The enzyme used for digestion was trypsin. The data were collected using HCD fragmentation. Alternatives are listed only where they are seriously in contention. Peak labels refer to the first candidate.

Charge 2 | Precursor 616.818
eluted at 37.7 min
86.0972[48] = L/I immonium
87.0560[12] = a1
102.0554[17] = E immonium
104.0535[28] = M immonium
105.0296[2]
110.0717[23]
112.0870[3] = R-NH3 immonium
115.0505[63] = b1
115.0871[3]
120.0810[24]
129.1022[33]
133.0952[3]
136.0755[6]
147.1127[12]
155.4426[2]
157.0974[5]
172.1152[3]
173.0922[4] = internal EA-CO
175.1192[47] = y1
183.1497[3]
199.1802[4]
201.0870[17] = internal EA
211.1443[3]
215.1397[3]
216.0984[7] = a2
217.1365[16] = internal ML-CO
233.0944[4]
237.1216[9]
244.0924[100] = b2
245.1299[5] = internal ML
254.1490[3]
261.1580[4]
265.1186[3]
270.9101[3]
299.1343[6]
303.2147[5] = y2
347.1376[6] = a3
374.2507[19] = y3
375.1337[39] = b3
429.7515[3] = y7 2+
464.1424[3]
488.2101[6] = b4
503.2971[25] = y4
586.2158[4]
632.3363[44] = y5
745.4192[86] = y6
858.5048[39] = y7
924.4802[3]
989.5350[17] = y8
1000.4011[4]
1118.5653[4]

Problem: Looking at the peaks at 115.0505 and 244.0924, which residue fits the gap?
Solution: The spacing of 129.0419 matches glutamate (E), whose residue mass is 129.0426.

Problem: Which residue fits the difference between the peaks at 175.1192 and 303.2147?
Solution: Observed 128.0955, residue mass 128.0950, matched to lysine (K).

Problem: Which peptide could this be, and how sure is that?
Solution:
* (+43.01)-AEMLLEEAKR (confidence 99%)

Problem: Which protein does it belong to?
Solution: Laminin subunit beta-1 (LAMB1, P07942), residues 1571 to 1580.

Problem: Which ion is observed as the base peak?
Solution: The peak at m/z 244.0924 belongs to b2, i.e. the first 2 residues (AE), charge 1+.

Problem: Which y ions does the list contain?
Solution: y1, y2, y3, y4, y5, y6, y7 and y8.

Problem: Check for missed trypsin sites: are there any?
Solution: The peptide has 1, after K9.